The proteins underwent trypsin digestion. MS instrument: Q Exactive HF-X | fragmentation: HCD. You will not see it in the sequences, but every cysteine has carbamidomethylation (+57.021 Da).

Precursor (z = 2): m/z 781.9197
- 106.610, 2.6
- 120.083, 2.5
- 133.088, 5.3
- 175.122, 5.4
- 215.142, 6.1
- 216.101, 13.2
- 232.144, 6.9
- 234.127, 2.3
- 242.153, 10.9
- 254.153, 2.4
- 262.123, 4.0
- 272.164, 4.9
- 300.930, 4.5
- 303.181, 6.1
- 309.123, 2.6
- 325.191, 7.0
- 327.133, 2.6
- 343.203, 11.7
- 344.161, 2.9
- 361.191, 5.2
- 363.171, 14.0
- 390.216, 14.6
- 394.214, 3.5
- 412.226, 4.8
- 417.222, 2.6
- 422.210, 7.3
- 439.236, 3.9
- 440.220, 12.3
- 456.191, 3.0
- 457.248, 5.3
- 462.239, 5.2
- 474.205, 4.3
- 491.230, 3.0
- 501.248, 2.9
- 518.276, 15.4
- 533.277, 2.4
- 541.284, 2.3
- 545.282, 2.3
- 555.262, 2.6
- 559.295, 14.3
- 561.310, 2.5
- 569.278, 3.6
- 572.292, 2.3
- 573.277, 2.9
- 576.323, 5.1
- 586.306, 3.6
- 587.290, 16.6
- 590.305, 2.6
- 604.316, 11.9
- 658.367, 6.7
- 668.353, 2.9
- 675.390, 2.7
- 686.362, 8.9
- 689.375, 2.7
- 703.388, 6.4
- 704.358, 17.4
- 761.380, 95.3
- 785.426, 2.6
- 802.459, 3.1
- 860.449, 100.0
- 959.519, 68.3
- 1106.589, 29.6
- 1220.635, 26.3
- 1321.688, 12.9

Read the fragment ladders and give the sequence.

Precursor: m/z 781.9197; charge: 2+; neutral mass: 1561.825 Da.

y series, read from the C-terminus, starting from water plus a proton (19.018):
y1 175.122: +156.104 = R
y2 232.144: +57.022 = G
y3 303.181: +71.037 = A
y4 390.216: +87.035 = S
y5 518.276: +128.060 = Q
y6 704.358: +186.082 = W
y7 761.380: +57.022 = G
y8 860.449: +99.069 = V
y9 959.519: +99.070 = V
y10 1106.589: +147.070 = F
y11 1220.635: +114.046 = N
y12 1321.688: +101.053 = T
Intact peptide (MH+) less the final y ion: 241.14 = a gap that fits L/I + Q (order open)

b ladder, read from the N-terminal end, beginning with a proton (1.007):
b? 242.153: +241.146 = a gap that fits L/I + Q (order open)
b? 343.203: +101.050 = T
b? 457.248: +114.045 = N
b? 604.316: +147.068 = F
b? 703.388: +99.072 = V
b? 802.459: +99.071 = V

The steps fix [241.146 Da]TNFVVGWQSAGR, where a mass stands for residues that they leave open.

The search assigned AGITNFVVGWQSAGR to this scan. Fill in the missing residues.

The gap of 241.146 is AGI, calculated 241.143.
Peptide mass: 1561.800 Da (calculated).

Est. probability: 0.99
What each peak is: 120.083 is imm(F) | 175.122 is y1 | 215.142 is int(IT) | 216.101 is int(TN) | 232.144 is y2 | 234.127 is int(NF-CO) | 242.153 is b3 | 254.153 is int(GIT-H2O) | 262.123 is int(NF) | 272.164 is int(GIT) | 303.181 is y3 | 325.191 is b4-H2O | 343.203 is b4 | 344.161 is int(QSAG) | 361.191 is int(NFV) | 363.171 is int(TNF) | 390.216 is y4 | 439.236 is b5-H2O | 440.220 is b5-NH3 | 457.248 is b5 | 462.239 is int(TNFV) | 501.248 is y5-NH3 | 518.276 is y5 | 545.282 is y10-NH3++ | 576.323 is a6 | 586.306 is b6-H2O | 587.290 is b6-NH3 | 604.316 is b6 | 675.390 is a7 | 686.362 is b7-NH3 | 703.388 is b7 | 704.358 is y6 | 761.380 is y7 | 785.426 is b8-NH3 | 802.459 is b8 | 860.449 is y8 | 959.519 is y9 | 1106.589 is y10 | 1220.635 is y11 | 1321.688 is y12